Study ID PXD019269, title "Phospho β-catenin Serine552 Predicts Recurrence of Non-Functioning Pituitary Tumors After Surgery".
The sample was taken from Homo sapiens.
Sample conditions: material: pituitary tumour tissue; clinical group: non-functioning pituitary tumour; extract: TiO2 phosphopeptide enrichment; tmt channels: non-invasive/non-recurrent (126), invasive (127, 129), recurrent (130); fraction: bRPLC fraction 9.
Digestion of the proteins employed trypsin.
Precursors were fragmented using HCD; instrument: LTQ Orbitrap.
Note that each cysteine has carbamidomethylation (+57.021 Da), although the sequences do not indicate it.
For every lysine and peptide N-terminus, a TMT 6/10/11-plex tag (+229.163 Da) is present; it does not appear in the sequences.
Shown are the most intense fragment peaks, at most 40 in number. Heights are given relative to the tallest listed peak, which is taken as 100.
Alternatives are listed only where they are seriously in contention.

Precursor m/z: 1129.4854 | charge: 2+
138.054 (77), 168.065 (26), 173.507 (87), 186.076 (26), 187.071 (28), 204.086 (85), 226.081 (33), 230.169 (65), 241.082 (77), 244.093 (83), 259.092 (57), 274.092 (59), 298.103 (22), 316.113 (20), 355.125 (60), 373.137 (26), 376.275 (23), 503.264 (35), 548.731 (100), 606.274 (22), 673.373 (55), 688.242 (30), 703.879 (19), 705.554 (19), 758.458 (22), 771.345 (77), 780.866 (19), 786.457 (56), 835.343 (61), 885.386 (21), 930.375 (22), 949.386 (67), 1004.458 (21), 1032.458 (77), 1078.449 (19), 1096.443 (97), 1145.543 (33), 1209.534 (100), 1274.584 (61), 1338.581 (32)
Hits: {"DNM[+15.9949]NDNFLEGEEENELT": 0.80}
Precursor neutral mass: 2256.956 Da
Peak labels:
138.054 77 unknown
168.065 26 unknown
173.507 87 unknown
186.076 26 unknown
187.071 28 unknown
204.086 85 unknown
226.081 33 unknown
230.169 65 cleaved tag
241.082 77 unknown
244.093 83 unknown
259.092 57 unknown
274.092 59 unknown
298.103 22 int EGE-H2O
316.113 20 int EGE
355.125 60 int EEN-H2O
373.137 26 int EEN
376.275 23 unknown
503.264 35 unknown
548.731 100 unknown
606.274 22 b3
673.373 55 unknown
688.242 30 unknown
703.879 19 unknown
705.554 19 unknown
758.458 22 unknown
771.345 77 b5-CH4SO
780.866 19 unknown
786.457 56 unknown
835.343 61 b5
885.386 21 b6-CH4SO
930.375 22 unknown
949.386 67 b6
1004.458 21 unknown
1032.458 77 b7-CH4SO
1078.449 19 b7-H2O
1096.443 97 unknown
1145.543 33 b8-CH4SO
1209.534 100 b8
1274.584 61 b9-CH4SO
1338.581 32 b9